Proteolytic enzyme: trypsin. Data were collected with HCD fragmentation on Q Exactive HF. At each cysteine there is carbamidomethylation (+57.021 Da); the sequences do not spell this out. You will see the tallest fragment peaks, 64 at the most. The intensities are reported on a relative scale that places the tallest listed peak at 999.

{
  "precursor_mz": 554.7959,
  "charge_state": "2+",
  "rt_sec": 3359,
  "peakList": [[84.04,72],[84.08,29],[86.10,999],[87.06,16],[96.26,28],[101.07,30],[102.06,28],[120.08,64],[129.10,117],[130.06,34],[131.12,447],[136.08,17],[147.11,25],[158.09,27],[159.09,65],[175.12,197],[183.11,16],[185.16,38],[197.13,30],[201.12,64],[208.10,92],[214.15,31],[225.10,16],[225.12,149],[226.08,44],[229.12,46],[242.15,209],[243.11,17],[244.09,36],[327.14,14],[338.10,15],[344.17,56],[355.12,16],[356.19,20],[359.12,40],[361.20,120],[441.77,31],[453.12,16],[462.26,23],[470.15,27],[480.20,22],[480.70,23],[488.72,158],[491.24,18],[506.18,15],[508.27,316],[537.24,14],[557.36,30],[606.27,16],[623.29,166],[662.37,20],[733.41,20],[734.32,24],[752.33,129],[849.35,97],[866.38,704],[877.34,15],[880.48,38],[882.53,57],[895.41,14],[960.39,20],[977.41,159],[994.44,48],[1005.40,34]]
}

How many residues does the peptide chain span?
The peptide is 10 residues long.

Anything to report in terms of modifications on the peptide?
Nope.

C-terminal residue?
Lysine, written K.

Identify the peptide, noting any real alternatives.
VEFATVSIDK (secure, 99%)

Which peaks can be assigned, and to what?
147.11,y1 +K
462.26,y4 +SID
662.37,y6 +TV
733.41,y7 +A
880.48,y8 +F
229.12,b2 +VE
129.10,y1-H2O
201.12,a2
84.04,imm. E-H2O
84.08,imm. K-NH3
86.10,imm. L/I
102.06,imm. E
120.08,imm. F
Probable co-eluting peptide: LQNEDFWR, 2+, precursor 554.26. Ions: y1 175.12, b2 242.15, b3 356.19, y2 361.20, y3 508.27, y4 623.29, y5 752.33, y6 866.38, y7 994.44